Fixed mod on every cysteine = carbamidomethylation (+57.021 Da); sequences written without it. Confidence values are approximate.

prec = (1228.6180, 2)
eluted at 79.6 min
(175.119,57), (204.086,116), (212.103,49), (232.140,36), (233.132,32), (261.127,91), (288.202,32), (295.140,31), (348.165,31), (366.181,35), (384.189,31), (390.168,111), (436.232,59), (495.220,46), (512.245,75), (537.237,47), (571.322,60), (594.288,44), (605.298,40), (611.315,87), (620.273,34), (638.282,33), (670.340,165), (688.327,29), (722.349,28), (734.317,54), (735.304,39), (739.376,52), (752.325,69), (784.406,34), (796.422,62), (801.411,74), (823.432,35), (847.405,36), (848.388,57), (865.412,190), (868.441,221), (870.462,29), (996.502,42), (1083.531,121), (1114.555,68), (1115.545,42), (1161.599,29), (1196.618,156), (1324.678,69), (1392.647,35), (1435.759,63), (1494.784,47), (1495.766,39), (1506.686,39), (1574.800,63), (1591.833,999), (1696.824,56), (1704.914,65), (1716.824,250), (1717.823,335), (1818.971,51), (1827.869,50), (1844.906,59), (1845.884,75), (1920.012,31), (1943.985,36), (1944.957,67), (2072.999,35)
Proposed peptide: M(+15.99)LEFTNIPGLQISQPTPHGFGR
ID confidence: almost certain, 99%
Close rivals: n/a
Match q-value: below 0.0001 | From protein: Small ribosomal subunit protein eS17 (100115357, A0A7M7GAB1) | Protein positions: 108-129 | Species: Nasonia vitripennis | Precursor neutral mass: 2455.221 Da | Order not shown by the fragments: M1-L2, G9-L10, P15-T16, P17-H18, G19-F20
Fragment ions: {"y1": 175.119, "y2": 232.140, "a2": 233.132, "b2": 261.127, "b3": 390.168, "y4": 436.232, "b4": 537.237, "b5-H2O": 620.273, "b5": 638.282, "y6": 670.340, "b6-CH4SO": 688.327, "b6-H2O": 734.317, "b6-NH3": 735.304, "y14-NH3++": 739.376, "b6": 752.325, "y15++": 796.422, "b7-CH4SO": 801.411, "b7-H2O": 847.405, "b7-NH3": 848.388, "b7": 865.412, "y8": 868.441, "y9": 996.502, "y10": 1083.531, "b10-H2O": 1114.555, "b10-NH3": 1115.545, "y11": 1196.618, "y12": 1324.678, "y14": 1494.784, "y15-NH3": 1574.800, "y15": 1591.833, "y16": 1704.914, "y17": 1818.971, "y18": 1920.012}

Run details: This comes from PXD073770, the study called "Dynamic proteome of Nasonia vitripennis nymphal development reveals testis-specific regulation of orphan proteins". The biological material was derived from Nasonia vitripennis. The proteins had been digested by trypsin. The data come from Q Exactive HF.